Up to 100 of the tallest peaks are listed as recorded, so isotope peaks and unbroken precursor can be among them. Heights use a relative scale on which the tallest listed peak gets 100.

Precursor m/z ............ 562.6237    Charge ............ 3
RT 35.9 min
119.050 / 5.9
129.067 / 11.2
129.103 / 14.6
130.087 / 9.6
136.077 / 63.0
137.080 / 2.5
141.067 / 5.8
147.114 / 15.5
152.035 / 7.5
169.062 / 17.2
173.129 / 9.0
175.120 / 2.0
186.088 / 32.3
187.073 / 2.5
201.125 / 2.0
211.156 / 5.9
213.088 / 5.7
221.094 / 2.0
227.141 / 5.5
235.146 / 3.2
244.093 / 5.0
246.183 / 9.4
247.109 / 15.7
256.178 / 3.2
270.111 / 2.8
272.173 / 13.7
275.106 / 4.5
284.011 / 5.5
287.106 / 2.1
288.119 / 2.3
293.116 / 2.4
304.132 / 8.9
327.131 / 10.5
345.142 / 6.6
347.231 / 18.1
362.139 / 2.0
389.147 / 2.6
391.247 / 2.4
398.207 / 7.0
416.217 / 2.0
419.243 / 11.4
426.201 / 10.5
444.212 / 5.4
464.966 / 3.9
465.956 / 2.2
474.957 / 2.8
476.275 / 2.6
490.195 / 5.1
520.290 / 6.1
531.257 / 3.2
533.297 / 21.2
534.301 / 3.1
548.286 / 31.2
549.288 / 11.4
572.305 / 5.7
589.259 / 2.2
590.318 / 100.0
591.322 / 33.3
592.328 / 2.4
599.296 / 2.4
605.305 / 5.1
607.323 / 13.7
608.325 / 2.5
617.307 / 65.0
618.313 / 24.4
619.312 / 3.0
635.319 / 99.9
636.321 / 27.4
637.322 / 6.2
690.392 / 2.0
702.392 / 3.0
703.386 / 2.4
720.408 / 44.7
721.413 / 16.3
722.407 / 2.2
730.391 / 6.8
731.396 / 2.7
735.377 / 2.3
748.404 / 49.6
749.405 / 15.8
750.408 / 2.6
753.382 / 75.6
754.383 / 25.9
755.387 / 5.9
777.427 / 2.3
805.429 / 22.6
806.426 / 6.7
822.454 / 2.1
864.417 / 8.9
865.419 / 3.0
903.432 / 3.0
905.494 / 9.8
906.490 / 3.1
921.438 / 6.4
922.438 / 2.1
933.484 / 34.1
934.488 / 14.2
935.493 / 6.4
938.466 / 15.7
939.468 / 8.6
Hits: {"RVYESIGQYGGETVK": 0.99}
Mods: none
Theoretical neutral mass: 1684.8420 Da
Precursor error: +4.3 ppm
Explained intensity: 86%
Backbone bonds with an ion: 13 of 14
Source protein: Protein PALS1 (PALS1, Q8N3R9)
Species: Homo sapiens
Observed mass: 1684.849 Da
Order taken from the database: R1-V2
Annotated peaks:
* 129.103 = y1-H2O
* 130.087 = y1-NH3
* 136.077 = imm. Y
* 137.080 = imm. Y isotope
* 147.114 = y1
* 169.062 = internal GE-H2O
* 173.129 = internal SI-CO
* 186.088 = internal GQ
* 187.073 = internal GE
* 201.125 = internal SI
* 221.094 = internal YG
* 244.093 = internal GGE
* 246.183 = y2
* 256.178 = b2
* 270.111 = internal GET-H2O
* 275.106 = internal YE-H2O
* 288.119 = internal GET
* 293.116 = internal YE
* 345.142 = internal GGET
* 347.231 = y3
* 391.247 = a3
* 419.243 = b3
* 476.275 = y4
* 520.290 = a4
* 531.257 = b4-NH3
* 533.297 = y5
* 534.301 = y5 isotope
* 548.286 = b4
* 549.288 = b4 isotope
* 572.305 = y6-H2O
* 590.318 = y6
* 591.322 = y6 isotope
* 592.328 = y6 2nd isotope
* 607.323 = a5
* 608.325 = a5 isotope
* 617.307 = b5-H2O
* 618.313 = b5-H2O isotope
* 619.312 = b5-H2O 2nd isotope
* 635.319 = b5
* 636.321 = b5 isotope
* 637.322 = b5 2nd isotope
* 720.408 = a6
* 721.413 = a6 isotope
* 730.391 = b6-H2O
* 731.396 = b6-H2O isotope
* 735.377 = y7-H2O
* 748.404 = b6
* 749.405 = b6 isotope
* 750.408 = b6 2nd isotope
* 753.382 = y7
* 754.383 = y7 isotope
* 755.387 = y7 2nd isotope
* 777.427 = a7
* 805.429 = b7
* 806.426 = b7 isotope
* 864.417 = y8-NH3
* 865.419 = y8-NH3 isotope
* 905.494 = a8
* 906.490 = a8 isotope
* 921.438 = y9-NH3
* 922.438 = y9-NH3 isotope
* 933.484 = b8
* 934.488 = b8 isotope
* 935.493 = b8 2nd isotope
* 938.466 = y9
* 939.468 = y9 isotope

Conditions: The sample analysed here came from Homo sapiens. Frag. method: HCD.